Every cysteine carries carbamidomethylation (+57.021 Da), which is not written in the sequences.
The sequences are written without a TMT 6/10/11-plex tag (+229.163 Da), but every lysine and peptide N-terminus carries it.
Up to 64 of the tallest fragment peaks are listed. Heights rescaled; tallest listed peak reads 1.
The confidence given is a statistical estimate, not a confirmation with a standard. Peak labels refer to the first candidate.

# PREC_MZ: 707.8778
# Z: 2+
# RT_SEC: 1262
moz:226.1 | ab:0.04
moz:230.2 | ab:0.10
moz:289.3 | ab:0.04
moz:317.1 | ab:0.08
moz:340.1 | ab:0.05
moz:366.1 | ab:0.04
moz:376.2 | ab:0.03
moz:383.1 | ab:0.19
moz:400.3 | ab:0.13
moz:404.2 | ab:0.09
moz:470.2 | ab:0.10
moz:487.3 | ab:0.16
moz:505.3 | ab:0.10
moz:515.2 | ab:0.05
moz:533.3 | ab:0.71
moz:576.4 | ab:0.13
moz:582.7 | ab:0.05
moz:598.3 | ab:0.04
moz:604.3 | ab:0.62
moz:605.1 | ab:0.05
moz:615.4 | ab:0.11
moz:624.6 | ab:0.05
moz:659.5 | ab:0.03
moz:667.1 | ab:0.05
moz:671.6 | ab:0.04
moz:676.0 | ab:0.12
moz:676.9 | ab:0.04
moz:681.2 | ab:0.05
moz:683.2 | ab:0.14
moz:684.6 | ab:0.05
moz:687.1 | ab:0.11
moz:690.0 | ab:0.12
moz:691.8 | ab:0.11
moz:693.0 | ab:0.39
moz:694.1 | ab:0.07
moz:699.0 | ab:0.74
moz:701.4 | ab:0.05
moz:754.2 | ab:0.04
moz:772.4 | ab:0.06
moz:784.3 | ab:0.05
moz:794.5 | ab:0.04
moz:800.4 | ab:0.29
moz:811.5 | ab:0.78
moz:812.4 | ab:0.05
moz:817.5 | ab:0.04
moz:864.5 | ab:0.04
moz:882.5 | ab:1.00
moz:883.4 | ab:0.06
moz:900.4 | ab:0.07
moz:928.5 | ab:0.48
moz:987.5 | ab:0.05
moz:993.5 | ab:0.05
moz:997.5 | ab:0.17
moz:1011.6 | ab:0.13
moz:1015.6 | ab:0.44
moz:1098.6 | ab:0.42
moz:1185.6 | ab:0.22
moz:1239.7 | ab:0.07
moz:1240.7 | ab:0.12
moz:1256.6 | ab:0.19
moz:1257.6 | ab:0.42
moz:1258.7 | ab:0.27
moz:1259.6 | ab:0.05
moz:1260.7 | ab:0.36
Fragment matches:
m/z 400.3: y3+
m/z 487.3: y4+
m/z 615.4: y5+
m/z 811.5: y7+
m/z 882.5: y8+
m/z 1011.6: y9+
m/z 1098.6: y10+
m/z 317.1: b1+
m/z 404.2: b2+
m/z 533.3: b3+
m/z 604.3: b4+
m/z 701.4: b5+
m/z 800.4: b6+
m/z 928.5: b7+
m/z 1015.6: b8+
m/z 1240.7: b10+
m/z 470.2: y4-NH3+
m/z 598.3: y5-NH3+
m/z 794.5: y7-NH3+
m/z 864.5: y8-H2O+
m/z 993.5: y9-H2O+
m/z 515.2: b3-H2O+
m/z 997.5: b8-H2O+
m/z 289.3: a1+
m/z 376.2: a2+
m/z 505.3: a3+
m/z 576.4: a4+
m/z 772.4: a6+
m/z 900.4: a7+
m/z 987.5: a8+
m/z 699.0: precursor-H2O++
m/z 605.1: b4+ 13C
m/z 812.4: y7+ 13C
m/z 883.4: y8+ 13C
Match: SSEAPVQSPQR 99%
Mods: only the fixed ones | Molecular formula: C56[13C]4H100N17[15N]O21 | Error: -0.3 ppm | Taxon: Homo sapiens | Residues whose order the peaks leave open: P9-Q10

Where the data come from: The specimen is from Homo sapiens. Experimental condition: fraction: 5. Digestion enzyme: trypsin. The instrument in this experiment was Orbitrap Fusion Lumos; ions were fragmented by CID. Low-resolution MS/MS; allow 0.5 m/z on fragment masses.